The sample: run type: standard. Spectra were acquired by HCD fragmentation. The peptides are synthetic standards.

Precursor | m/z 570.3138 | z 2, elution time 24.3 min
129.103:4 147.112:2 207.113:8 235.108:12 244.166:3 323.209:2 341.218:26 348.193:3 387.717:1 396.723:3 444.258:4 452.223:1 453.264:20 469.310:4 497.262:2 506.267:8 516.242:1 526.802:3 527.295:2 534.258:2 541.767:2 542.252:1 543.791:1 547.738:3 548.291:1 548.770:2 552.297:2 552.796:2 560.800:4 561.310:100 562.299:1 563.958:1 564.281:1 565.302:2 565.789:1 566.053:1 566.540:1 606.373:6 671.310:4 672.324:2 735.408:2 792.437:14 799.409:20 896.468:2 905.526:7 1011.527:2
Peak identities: 129.103 (y1-H2O+) | 147.112 (y1+) | 207.113 (a2+) | 235.108 (b2+) | 244.166 (y2+) | 323.209 (y3-H2O+) | 341.218 (y3+) | 348.193 (b3+) | 387.717 (y7-H2O++) | 396.723 (y7++) | 444.258 (y8-H2O++) | 452.223 (int GEHK) | 453.264 (y8++) | 469.310 (y4+) | 497.262 (b9++) | 516.242 (b5-H2O+) | 526.802 (y9++) | 534.258 (b5+) | 561.310 (precursor-H2O++) | 606.373 (y5+) | 671.310 (b6+) | 735.408 (y6+) | 792.437 (y7+) | 799.409 (b7+) | 896.468 (b8+) | 905.526 (y8+)
Candidates:
- SFLGEHKPPK	99%
Elemental formula: C53H82N14O14
Share of listed intensity explained: 86%
Precursor neutral mass: 1138.613 Da
Order not fixed by the main ion series: none